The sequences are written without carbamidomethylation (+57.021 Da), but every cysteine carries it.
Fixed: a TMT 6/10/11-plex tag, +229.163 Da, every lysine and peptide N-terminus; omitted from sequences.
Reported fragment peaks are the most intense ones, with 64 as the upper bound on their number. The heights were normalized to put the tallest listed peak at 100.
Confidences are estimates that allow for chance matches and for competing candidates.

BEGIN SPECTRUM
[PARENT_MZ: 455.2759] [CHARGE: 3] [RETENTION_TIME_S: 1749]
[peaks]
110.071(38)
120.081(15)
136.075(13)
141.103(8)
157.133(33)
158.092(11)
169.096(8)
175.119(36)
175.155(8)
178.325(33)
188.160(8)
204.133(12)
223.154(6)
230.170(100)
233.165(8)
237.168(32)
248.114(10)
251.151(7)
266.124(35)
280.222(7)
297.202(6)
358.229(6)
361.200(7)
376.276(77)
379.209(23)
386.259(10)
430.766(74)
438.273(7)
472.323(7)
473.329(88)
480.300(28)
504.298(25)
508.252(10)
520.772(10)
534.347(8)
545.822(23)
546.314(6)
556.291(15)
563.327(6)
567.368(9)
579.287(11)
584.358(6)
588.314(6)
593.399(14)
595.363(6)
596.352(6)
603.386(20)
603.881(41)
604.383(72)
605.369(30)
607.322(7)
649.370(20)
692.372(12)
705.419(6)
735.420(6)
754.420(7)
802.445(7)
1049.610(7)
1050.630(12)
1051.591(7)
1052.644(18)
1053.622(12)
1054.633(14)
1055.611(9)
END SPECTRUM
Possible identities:
- KGTDVMVR (prob. 95%)
Modified residues: only the fixed ones; Formula: C53[13C]8H108N14[15N]2O16S; Calculated mass: 1362.8059 Da; Matched intensity: 24%; Backbone bonds with an ion: 4 of 7; Protein: General transcription factor 3C polypeptide 1 (GTF3C1, Q12789); Position in protein: 324-331; Taxon: Homo sapiens; Order not fixed by the main ion series: K1-D4
Assignments: y1-NH3 158.09; y1 175.12; cleaved tag 230.17; b4 2+ 430.77; b5 2+ 480.30; y4 504.30; b6 2+ 545.82

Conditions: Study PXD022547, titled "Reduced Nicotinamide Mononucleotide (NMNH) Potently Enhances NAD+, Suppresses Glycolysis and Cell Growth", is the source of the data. Sample organism: Homo sapiens. Sample conditions: material: cultured cells. The peptides come from proteins digested with trypsin. The measurements used Orbitrap Fusion Lumos as the mass spectrometer and HCD for fragmentation.